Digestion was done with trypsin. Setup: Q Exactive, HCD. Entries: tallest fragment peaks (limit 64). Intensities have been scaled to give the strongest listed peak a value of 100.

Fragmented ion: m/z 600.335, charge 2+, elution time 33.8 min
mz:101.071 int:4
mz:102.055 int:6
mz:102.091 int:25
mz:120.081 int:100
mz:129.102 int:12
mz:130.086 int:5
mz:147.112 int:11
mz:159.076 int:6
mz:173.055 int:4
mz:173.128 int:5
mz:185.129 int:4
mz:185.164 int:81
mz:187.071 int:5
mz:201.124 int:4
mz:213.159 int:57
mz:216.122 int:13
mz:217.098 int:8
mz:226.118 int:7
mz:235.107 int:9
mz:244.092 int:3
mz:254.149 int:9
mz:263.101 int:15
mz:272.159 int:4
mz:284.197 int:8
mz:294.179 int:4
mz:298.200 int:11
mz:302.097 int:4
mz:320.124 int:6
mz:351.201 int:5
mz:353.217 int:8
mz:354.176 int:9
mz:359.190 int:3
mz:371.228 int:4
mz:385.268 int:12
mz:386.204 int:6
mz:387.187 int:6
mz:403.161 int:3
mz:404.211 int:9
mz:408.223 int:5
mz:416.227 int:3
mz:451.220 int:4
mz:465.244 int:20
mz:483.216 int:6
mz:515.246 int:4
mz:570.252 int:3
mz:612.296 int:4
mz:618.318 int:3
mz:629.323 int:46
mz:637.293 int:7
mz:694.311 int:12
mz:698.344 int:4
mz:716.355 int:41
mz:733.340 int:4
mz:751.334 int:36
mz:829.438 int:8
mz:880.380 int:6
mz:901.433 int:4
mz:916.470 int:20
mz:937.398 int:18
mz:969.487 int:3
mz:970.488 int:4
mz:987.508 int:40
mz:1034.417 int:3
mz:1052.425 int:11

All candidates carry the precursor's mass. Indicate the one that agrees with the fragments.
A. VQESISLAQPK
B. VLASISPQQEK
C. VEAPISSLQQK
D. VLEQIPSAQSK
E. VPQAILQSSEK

(B)
Compare the matched b and y ions: 1 for A, 10 for B, 1 for C, 3 for D and 1 for E.

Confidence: confident, 99%
Explained peaks:
- 101.071: imm(Q)
- 102.055: imm(E)
- 129.102: y_1-H2O
- 130.086: y_1-NH3
- 147.112: y_1
- 159.076: int. AS
- 173.128: int. SI-CO
- 185.129: int. LA
- 185.164: a_2
- 201.124: int. SI
- 213.159: b_2
- 226.118: int. PQ
- 254.149: int. LAS-H2O
- 272.159: int. LAS
- 284.197: b_3
- 353.217: b_4-H2O
- 354.176: int. PQQ
- 359.190: int. ASIS
- 371.228: b_4
- 386.204: y_3-H2O
- 387.187: y_3-NH3
- 404.211: y_3
- 483.216: int. PQQE
- 515.246: y_4-NH3
- 612.296: y_5-NH3
- 629.323: y_5
- 698.344: y_6-H2O
- 716.355: y_6
- 829.438: y_7
- 916.470: y_8
- 970.488: y_9-NH3
- 987.508: y_9